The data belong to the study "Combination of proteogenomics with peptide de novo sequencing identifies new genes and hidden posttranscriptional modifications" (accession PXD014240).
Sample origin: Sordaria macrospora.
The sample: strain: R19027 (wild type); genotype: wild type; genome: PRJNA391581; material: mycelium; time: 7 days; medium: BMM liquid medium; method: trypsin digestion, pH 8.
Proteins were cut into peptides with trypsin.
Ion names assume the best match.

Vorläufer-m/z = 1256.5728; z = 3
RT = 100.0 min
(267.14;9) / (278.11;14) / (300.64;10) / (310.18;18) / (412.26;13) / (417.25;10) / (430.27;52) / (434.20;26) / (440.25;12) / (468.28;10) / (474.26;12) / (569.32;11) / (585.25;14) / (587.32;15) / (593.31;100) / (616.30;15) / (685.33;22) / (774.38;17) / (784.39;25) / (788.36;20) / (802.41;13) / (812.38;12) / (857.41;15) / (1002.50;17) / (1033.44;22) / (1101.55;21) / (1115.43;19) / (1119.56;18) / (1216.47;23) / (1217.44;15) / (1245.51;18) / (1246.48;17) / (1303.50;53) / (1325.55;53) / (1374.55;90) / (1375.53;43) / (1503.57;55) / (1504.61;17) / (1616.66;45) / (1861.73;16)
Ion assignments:
- int. YN, 278.11
- y2, 310.18
- int. VAFV, 417.25
- b4, 434.20
- int. PATVA, 440.25
- int. PATVAF, 587.32
- y4, 593.31
- int. PISGFN, 616.30
- b7-H2O, 685.33
- b8-H2O, 784.39
- b8, 802.41
- b10-H2O, 1002.50
- y6, 1115.43
- b11, 1119.56
- y7, 1216.47
- y8, 1303.50
- y9, 1374.55
- y10, 1503.57
- y11, 1616.66
- y13, 1861.73
Proposed sequence: VGYNPATVAFVPISGFNGDNMLEASTNC[+305.0682]PWYK 40%; alternatively none of these 60%
Precursor neutral mass: 3766.697 Da